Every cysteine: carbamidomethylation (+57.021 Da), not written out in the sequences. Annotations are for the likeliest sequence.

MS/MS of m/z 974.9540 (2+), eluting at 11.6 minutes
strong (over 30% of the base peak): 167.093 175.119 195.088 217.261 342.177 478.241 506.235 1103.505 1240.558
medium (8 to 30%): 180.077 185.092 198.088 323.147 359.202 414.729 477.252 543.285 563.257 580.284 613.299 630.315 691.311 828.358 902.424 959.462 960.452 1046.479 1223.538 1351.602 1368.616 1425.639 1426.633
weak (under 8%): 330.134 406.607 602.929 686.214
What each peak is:
167.093	int. GH-CO
175.119	y1
185.092	int. SP
195.088	int. GH
198.088	b2-H2O
323.147	int. HGQ
342.177	y3-NH3
359.202	y3
506.235	b5-NH3
543.285	y5
563.257	b6-NH3
580.284	b6
613.299	y6-NH3
630.315	y6
691.311	b7-NH3
902.424	b9
959.462	y10
1046.479	b11
1103.505	y12
1223.538	y13-NH3
1240.558	y13
1351.602	y14-NH3
1368.616	y14
1425.639	y15
1426.633	y15 iso1
Candidates, best first:
1. QSLGHGQHGSGSGQSPSPSR with an M+1 precursor: 0.90
Modified residues: none; Formula: C77H122N30O30; Matched intensity: 75%; Bonds covered: 11 of 19; Source protein: Hornerin (HRNR, Q86YZ3); Measured neutral mass: 1947.893 Da (M+1 peak)

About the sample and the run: The material is from Homo sapiens. The protease used was trypsin. Fragmentation technique: HCD.